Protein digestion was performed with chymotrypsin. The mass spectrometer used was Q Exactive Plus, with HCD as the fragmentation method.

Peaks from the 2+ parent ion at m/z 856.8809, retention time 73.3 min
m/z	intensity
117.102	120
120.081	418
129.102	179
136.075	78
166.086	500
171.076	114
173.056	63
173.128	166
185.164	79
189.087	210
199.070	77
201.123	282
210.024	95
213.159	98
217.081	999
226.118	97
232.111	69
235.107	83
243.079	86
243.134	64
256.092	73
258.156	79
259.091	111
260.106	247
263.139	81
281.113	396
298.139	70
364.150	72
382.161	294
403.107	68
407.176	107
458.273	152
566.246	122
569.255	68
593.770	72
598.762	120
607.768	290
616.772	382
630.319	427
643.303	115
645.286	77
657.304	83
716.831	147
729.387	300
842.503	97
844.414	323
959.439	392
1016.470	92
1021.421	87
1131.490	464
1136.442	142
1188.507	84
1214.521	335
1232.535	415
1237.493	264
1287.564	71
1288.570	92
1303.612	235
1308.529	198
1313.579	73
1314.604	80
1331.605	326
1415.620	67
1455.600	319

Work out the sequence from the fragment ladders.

The neutral mass is 1711.747 Da for the 2+ precursor at m/z 856.8809.

The y series is read from the C-terminus and starts from water plus a proton (19.018):
y1 166.086: +147.068 = F
y2 281.113: +115.027 = D
y3 382.161: +101.048 = T
y ion 1455.600: +1073.439 = an unresolved gap
From: last y ion; to: whole peptide (MH+); difference: 257.15 = a gap (could be E + K, or R + T, in either order)

b-ion series, N-terminus onward, starting at 1.007 (a proton):
b2 258.156: +257.149 = a gap (could be E + K, or R + T, in either order)
b4 458.273: +200.117 = a gap (could be L/I + S, or T + V, in either order)
b6 630.319: +172.046 = a gap (could be D + G, in either order)
b7 729.387: +99.068 = V
b8 844.414: +115.027 = D
b9 959.439: +115.025 = D
b10 1016.470: +57.031 = G
b11 1131.490: +115.020 = D
b12 1232.535: +101.045 = T
b13 1331.605: +99.070 = V
Last b -> MH+ - H2O (whole peptide): 363.14 = an unresolved gap

Result: <257.149><200.117><172.046>VDDGDTVTDF, incomplete where a mass is shown.

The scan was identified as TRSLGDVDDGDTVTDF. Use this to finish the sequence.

The gap of 257.149 is TR, calculated 257.149.
The gap of 200.117 is SL, calculated 200.116.
The gap of 172.046 is GD, calculated 172.048.
Peptide mass: 1711.754 Da (calculated).

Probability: 99%
What each peak is: immonium F (120.081); y1 (166.086); int GD (173.056); int SL-CO (173.128); int DT-CO (189.087); int DT-H2O (199.070); int SL (201.123); int DT (217.081); b2 (258.156); y2 (281.113); y3-H2O (364.150); y3 (382.161); int DDGD (403.107); b4 (458.273); b11++ (566.246); b12-H2O++ (607.768); b12++ (616.772); b6 (630.319); b13-H2O++ (657.304); b14++ (716.831); b7 (729.387); b8 (844.414); b9 (959.439); b10 (1016.470); b11 (1131.490); b12-H2O (1214.521); b12 (1232.535); y12-H2O (1237.493); a13 (1303.612); b13 (1331.605); b14-NH3 (1415.620); y14 (1455.600)
Probable co-eluting peptide: VC[Carbamidomethyl]FATDEDDRTAEW, charge 2, m/z 857.85; its peaks: b2 (260.106); b3 (407.176); y8 (1021.421); y9 (1136.442); y11 (1308.529)